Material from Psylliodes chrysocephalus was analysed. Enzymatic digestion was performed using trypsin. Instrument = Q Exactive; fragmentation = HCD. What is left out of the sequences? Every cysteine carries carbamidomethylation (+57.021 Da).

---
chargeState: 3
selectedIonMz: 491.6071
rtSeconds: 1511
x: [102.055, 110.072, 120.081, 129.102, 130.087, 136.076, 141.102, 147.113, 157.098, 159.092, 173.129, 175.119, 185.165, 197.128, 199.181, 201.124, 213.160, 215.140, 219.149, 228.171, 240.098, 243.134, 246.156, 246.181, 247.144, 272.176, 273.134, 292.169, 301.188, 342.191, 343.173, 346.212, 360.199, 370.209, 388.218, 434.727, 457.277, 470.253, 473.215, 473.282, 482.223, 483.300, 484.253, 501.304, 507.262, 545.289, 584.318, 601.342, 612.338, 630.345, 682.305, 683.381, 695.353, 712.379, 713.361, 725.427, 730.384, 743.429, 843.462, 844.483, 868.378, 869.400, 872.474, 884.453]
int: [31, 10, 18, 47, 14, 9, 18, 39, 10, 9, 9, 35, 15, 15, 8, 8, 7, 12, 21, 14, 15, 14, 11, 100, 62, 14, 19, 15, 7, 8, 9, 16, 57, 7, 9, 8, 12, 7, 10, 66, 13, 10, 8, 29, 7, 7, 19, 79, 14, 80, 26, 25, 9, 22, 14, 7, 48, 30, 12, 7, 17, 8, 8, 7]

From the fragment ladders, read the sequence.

The neutral mass calculated from the precursor m/z 491.6071 and charge 3+ is 1471.799 Da.

y ions: C-terminus first, starting mass water plus a proton (19.018):
y1 175.119: +156.101 = R
y2 246.156: +71.037 = A
y3 360.199: +114.043 = N
y4 473.282: +113.083 = L/I
y5 601.342: +128.060 = Q
y6 730.384: +129.042 = E
y7 843.462: +113.078 = L/I
End of the y ladder to MH+: 629.34 = residues left unassigned

b ladder (N-terminus first), start = proton (1.007):
b? 301.188: +300.181 = residues left unassigned
b? 388.218: +87.030 = S
b? 501.304: +113.086 = L/I
b? 630.345: +129.041 = E
b? 743.429: +113.084 = L/I
b? 872.474: +129.045 = E

Combined: [gap 300.181]SLELEQLNAR. These steps give only the mass of each gap. Read L as L or I.

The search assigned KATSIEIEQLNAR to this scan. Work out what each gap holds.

- KAT: calculated 300.180, observed 300.181
Total: 1471.799 Da calculated, 1471.799 Da from the precursor.

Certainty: 0.99
Explained peaks: imm(E) (102.055), int(SI-28) (173.129), y1 (175.119), int(SI) (201.124), int(IE-28) (215.140), int(IE) (243.134), y2 (246.156), b3 (301.188), y3-18 (342.191), y3-17 (343.173), y3 (360.199), b4-18 (370.209), b4 (388.218), y4 (473.282), b5 (501.304), y5-17 (584.318), y5 (601.342), b6-18 (612.338), b6 (630.345), y6-18 (712.379), y6-17 (713.361), y6 (730.384), b7 (743.429), y7 (843.462), a8 (844.483), b8 (872.474)